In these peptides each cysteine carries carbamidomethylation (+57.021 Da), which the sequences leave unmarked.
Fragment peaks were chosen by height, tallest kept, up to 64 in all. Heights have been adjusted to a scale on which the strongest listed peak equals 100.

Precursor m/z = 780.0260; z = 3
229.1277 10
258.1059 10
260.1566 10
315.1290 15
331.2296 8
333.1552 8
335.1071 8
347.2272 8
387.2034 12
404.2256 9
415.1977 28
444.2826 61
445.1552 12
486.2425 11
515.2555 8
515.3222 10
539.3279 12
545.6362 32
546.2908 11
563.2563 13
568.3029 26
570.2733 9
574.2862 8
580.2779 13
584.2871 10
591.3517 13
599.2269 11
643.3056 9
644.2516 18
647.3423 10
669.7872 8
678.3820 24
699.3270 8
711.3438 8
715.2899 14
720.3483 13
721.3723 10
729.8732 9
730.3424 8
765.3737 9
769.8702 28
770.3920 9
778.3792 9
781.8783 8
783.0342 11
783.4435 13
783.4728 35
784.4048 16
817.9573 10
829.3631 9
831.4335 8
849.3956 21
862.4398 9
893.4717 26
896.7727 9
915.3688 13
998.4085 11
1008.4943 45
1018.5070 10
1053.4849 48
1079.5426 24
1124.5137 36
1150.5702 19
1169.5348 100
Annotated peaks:
347.2272,y_3 +SLK
444.2826,y_4 +P
591.3517,y_5 +F
678.3820,y_6 +S
893.4717,y_8 +SQ
1008.4943,y_9 +D
1079.5426,y_10 +A
1150.5702,y_11 +A
445.1552,b_4
644.2516,b_6 +QA
715.2899,b_7 +A
915.3688,b_9 +EA
998.4085,b_10-H2O
1169.5348,precursor++
258.1059,AAD internal
Likeliest peptide: ADEEQAAEATATAADSQSFPSLK (confidence 0.99)
Modified residues: none
Calculated monoisotopic mass: 2337.0608 Da
Error: -2.0 ppm
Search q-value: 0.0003
Order not fixed by the main ion series: A1-E4, Q5-A6, E8-A9, T10-T12, S16-Q17, S21-K23

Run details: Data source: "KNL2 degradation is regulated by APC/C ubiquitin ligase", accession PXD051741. The sample derives from Arabidopsis thaliana. Recorded for this sample: extract: IgG bead affinity purification, in-gel tryptic digest. Protease used: trypsin. The measurements were made on maXis.